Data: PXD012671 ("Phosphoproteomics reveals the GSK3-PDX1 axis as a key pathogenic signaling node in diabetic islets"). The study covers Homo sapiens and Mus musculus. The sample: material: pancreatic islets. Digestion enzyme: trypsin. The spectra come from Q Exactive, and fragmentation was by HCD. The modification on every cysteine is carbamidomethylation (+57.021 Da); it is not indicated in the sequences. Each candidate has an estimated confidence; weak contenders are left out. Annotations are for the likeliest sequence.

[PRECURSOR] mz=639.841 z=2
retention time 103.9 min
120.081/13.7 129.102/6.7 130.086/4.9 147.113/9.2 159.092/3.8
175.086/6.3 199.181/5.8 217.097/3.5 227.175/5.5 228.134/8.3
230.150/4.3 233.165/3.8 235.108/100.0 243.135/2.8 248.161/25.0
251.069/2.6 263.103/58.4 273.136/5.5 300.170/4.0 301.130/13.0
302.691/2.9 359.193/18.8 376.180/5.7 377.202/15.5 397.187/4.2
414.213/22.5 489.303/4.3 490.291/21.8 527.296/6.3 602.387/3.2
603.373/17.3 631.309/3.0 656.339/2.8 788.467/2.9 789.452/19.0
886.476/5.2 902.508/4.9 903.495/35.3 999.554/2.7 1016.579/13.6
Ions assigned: 147.113 -> y1 +K | 248.161 -> y2 +T | 377.202 -> y3 +Q(+0.98) | 490.291 -> y4 +I | 603.373 -> y5 +L | 789.452 -> y6 +W | 903.495 -> y7 +N | 1016.579 -> y8 +I | 263.103 -> b2 +DF | 129.102 -> y1-H2O | 130.086 -> y1-NH3 | 230.150 -> y2-H2O | 359.193 -> y3-H2O | 886.476 -> y7-NH3 | 999.554 -> y8-NH3 | 235.108 -> a2 | 199.181 -> int. LI-CO | 227.175 -> int. LI | 228.134 -> int. IN | 243.135 -> int. IQ(+0.98) | 273.136 -> int. NW-CO | 300.170 -> int. WL | 301.130 -> int. NW | 414.213 -> int. INW | 527.296 -> int. INWL | 120.081 -> Imm-F | 159.092 -> Imm-W
Putative peptide: DFINWLIQ(+0.98)TK (secure)
Mods: deamidation on Q8 | Formula: C61H91N13O17 | Calculated monoisotopic mass: 1277.6656 Da | Cleavages seen: 8 of 9 | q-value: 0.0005 | Neutral mass: 1277.667 Da | Order not shown by the fragments: D1-F2